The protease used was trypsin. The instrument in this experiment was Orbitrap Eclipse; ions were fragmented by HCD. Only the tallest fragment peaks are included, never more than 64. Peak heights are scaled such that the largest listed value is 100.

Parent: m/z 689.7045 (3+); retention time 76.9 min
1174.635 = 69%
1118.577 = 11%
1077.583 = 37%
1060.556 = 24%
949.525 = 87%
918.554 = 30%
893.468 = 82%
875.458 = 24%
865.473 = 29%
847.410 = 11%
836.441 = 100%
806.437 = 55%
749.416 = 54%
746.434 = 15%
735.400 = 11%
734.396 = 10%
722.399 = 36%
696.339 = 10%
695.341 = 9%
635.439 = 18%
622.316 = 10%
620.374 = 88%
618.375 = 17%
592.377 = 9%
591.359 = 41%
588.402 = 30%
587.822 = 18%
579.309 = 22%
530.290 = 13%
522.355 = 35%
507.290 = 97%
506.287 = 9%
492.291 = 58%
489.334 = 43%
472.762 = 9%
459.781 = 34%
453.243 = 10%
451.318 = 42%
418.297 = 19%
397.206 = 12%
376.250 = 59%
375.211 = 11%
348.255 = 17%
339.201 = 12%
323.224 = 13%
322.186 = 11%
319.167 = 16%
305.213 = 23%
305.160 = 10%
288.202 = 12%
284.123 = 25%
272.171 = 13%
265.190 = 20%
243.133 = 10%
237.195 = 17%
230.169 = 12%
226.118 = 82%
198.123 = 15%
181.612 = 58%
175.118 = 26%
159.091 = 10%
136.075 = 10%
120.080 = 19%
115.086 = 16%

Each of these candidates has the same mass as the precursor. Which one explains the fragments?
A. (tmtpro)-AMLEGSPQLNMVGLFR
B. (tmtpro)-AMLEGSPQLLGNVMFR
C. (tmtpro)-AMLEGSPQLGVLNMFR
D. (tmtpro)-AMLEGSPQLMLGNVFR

Candidate A. b and y ions with a match: 17 for A, 14 for B, 14 for C and 14 for D.

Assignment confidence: 99%
Ion assignments: immonium F 120.08; y1 175.12; PQ-CO internal 198.12; PQ internal 226.12; LE internal 243.13; y2-NH3 305.16; intact tag 305.21; y2 322.19; PQL internal 339.20; a1 348.26; b1 376.25; PQLN internal 453.24; y4 492.29; b2 507.29; y10-NH3 2+ 579.31; y10 2+ 587.82; y5 591.36; a3 592.38; b3 620.37; y6 722.40; b4 749.42; b5 806.44; y7 836.44; a6 865.47; b6-H2O 875.46; b6 893.47; y8 949.53; y9-NH3 1060.56; y9 1077.58; b8 1118.58; y10 1174.64